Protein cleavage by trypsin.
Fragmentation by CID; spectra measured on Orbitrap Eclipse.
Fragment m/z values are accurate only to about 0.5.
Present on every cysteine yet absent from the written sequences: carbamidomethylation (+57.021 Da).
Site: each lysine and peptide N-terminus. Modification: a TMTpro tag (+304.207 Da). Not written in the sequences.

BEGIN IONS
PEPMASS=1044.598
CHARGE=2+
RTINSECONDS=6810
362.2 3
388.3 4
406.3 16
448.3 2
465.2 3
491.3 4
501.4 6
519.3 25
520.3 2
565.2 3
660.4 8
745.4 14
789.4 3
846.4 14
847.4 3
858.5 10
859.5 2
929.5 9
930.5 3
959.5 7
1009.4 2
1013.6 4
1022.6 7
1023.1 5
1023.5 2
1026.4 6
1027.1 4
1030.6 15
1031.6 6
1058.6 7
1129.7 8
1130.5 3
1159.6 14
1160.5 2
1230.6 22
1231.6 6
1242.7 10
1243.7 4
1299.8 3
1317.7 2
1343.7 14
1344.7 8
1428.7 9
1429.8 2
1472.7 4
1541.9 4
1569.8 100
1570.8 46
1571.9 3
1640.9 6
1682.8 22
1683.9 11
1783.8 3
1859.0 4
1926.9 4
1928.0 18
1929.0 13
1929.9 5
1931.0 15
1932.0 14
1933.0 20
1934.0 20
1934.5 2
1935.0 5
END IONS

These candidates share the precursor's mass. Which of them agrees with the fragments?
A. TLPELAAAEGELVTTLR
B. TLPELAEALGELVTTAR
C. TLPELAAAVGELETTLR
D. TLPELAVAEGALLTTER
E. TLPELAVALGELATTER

B

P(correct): 99%
What each peak is:
406.3 b1
448.3 y4
491.3 a2
501.4 b2-H2O
519.3 b2
520.3 b2 13C
660.4 y6
745.4 b4
789.4 y7
846.4 y8
847.4 y8 13C
858.5 b5
859.5 b5 13C
929.5 b6
930.5 b6 13C
959.5 y9
1013.6 y10-NH3
1030.6 y10
1031.6 y10 13C
1058.6 b7
1129.7 b8
1130.5 b8 13C
1159.6 y11
1160.5 y11 13C
1230.6 y12
1231.6 y12 13C
1242.7 b9
1243.7 b9 13C
1299.8 b10
1343.7 y13
1344.7 y13 13C
1428.7 b11
1429.8 b11 13C
1472.7 y14
1541.9 b12
1569.8 y15
1570.8 y15 13C
1640.9 b13
1682.8 y16
1683.9 y16 13C